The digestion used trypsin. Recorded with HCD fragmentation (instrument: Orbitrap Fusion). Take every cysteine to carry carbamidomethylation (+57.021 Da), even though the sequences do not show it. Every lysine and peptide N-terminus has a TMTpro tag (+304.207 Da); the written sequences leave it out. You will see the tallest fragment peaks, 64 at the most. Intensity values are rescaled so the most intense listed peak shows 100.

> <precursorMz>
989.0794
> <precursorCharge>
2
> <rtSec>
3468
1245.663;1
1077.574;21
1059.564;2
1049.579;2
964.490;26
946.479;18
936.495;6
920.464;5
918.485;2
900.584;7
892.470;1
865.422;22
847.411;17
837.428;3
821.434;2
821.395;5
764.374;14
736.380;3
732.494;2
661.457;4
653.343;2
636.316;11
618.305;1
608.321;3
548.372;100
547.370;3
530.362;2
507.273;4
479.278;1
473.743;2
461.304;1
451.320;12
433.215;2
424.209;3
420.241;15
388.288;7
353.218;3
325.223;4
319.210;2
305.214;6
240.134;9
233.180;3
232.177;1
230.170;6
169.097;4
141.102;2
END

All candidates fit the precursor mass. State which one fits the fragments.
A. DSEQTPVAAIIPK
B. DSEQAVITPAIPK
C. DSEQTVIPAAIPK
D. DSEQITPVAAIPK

Chosen: C (DSEQTVIPAAIPK).

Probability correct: 99%
Fragment assignments:
internal PA-CO: 141.102
internal PA: 169.097
internal PAA: 240.134
whole tag: 305.214
internal IPAA: 353.218
b1: 420.241
y1: 451.320
a2: 479.278
b2: 507.273
y2-H2O: 530.362
y2: 548.372
a3: 608.321
b3-H2O: 618.305
b3: 636.316
y3: 661.457
y4: 732.494
a4: 736.380
b4: 764.374
a5: 837.428
b5-H2O: 847.411
b5: 865.422
y6: 900.584
a6: 936.495
b6-H2O: 946.479
b6: 964.490
a7: 1049.579
b7-H2O: 1059.564
b7: 1077.574
b9: 1245.663